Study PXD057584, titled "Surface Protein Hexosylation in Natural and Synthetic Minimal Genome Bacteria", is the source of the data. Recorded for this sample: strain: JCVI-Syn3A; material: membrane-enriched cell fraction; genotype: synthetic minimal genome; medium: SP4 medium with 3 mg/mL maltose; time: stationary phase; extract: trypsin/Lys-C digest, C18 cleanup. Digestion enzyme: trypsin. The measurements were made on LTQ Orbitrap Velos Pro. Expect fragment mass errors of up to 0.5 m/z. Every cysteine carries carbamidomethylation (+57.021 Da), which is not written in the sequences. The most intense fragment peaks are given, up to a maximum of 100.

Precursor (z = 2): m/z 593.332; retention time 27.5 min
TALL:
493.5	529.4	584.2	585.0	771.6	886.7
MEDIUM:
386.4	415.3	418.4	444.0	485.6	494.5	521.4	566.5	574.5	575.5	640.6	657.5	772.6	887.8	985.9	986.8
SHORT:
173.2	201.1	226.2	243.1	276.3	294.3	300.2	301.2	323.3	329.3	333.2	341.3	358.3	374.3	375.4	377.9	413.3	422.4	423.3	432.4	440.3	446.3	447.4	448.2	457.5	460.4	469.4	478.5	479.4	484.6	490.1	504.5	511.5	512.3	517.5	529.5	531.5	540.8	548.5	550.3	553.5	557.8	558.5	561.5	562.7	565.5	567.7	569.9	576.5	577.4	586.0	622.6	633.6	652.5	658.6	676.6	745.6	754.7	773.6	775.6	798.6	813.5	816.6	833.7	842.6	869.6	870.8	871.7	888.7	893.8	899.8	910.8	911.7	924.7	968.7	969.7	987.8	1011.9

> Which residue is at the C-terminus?
The residue is arginine (R).

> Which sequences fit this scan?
{"SIVDNKPGVTR": "almost certain"}

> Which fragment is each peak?
ion	m/z
y5	529.4
y9++	493.5
y7	771.6
precursor-H2O++	584.2
y8	886.7
y9	985.9
y8++	444.0
y7 isotope	772.6
y6 or b6	657.5
y7++	386.4
y9 isotope	986.8
y8 isotope	887.8
y9-NH3	968.7
y8-NH3	869.6
b9	910.8
y9-NH3 isotope	969.7
y2	276.3
y4	432.4
b9 isotope	911.7

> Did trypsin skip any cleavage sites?
Missed cleavages: none.

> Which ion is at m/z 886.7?
m/z 886.7 corresponds to y8, i.e. the last 8 residues (DNKPGVTR), charge 1+.